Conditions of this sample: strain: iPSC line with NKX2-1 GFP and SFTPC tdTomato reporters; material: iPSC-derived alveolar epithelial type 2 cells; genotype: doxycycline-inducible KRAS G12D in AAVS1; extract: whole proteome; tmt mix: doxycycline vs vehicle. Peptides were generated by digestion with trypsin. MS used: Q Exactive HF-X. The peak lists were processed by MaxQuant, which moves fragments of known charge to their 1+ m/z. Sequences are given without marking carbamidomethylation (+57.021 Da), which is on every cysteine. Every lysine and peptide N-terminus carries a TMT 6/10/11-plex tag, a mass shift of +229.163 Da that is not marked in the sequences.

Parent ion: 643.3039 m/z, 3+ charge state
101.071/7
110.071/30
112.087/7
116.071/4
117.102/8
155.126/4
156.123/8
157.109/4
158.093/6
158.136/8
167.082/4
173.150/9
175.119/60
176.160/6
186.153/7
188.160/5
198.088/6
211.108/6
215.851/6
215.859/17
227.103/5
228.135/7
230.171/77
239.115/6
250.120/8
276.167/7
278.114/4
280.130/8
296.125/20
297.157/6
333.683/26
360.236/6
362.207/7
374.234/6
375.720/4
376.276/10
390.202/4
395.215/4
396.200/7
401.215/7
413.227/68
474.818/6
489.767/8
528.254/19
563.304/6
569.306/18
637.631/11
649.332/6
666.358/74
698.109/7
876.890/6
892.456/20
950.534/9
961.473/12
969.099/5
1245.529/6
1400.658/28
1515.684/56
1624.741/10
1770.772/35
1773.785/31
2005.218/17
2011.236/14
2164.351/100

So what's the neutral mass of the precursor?
Multiplying (m/z − 1.00728) by 3 gives a neutral mass of 1926.890 Da.

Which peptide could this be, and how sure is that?
CKACFCDDHTR [0.99]

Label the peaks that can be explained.
110.071 (Imm-H); 112.087 (Imm-R-NH3); 157.109 (y1-H2O); 158.093 (y1-NH3); 175.119 (y1); 230.171 (cleaved tag); 276.167 (y2); 362.207 (a1); 374.234 (b2 2+); 390.202 (b1); 395.215 (y3-H2O); 396.200 (y3-NH3); 413.227 (y3); 489.767 (b4 2+); 528.254 (y4); 563.304 (b5 2+); 637.631 (prec-NH3 3+); 1400.658 (b7); 1515.684 (b8)